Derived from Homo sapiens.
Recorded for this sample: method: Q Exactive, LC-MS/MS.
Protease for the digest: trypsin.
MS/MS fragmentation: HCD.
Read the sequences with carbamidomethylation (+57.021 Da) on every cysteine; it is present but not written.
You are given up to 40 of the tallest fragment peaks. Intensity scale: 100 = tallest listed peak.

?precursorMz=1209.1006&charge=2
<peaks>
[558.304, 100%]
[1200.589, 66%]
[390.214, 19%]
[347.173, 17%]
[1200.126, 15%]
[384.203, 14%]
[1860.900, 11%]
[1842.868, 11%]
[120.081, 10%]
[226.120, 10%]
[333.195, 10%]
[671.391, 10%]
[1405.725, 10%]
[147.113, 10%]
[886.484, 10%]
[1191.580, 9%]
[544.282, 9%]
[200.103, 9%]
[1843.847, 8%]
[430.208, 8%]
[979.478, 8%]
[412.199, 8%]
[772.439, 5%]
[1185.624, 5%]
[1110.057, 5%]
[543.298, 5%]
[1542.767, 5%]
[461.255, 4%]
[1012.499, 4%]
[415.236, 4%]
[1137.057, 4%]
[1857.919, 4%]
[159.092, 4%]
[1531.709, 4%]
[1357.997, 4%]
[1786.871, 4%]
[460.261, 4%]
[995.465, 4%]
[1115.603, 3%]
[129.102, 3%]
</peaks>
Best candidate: QAFITAQN(+0.98)HGYALDNTLPAGWK
ID confidence: about even, 55%
Other candidates: QAFITAQ(+0.98)NHGYALDNTLPAGWK [about even, 40%]
Same sequence; the site is what is uncertain.
From protein: Carbamoyl-phosphate synthase [ammonia], mitochondrial (CPS1, P31327)
Position in protein: 329-350
Annotation (first sequence):
<peaks>
[558.304, 100%] (y5)
[1200.589, 66%] (p-NH3^2)
[390.214, 19%] (y3)
[347.173, 17%] (b3)
[1200.126, 15%] (?)
[384.203, 14%] (?)
[1860.900, 11%] (?)
[1842.868, 11%] (b17-NH3)
[120.081, 10%] (immonium F)
[226.120, 10%] (internal-PAG)
[333.195, 10%] (y2)
[671.391, 10%] (y6)
[1405.725, 10%] (y13)
[147.113, 10%] (y1)
[886.484, 10%] (y8)
[1191.580, 9%] (?)
[544.282, 9%] (b5-NH3)
[200.103, 9%] (b2)
[1843.847, 8%] (?)
[430.208, 8%] (?)
[979.478, 8%] (y18^2)
[412.199, 8%] (internal-PAGW)
[772.439, 5%] (y7)
[1185.624, 5%] (y11)
[1110.057, 5%] (?)
[543.298, 5%] (b5-H2O)
[1542.767, 5%] (y14)
[461.255, 4%] (y4)
[1012.499, 4%] (b9)
[415.236, 4%] (?)
[1137.057, 4%] (?)
[1857.919, 4%] (?)
[159.092, 4%] (immonium W)
[1531.709, 4%] (b14)
[1357.997, 4%] (?)
[1786.871, 4%] (?)
[460.261, 4%] (b4)
[995.465, 4%] (b9-NH3)
[1115.603, 3%] (?)
[129.102, 3%] (y1-H2O)
</peaks>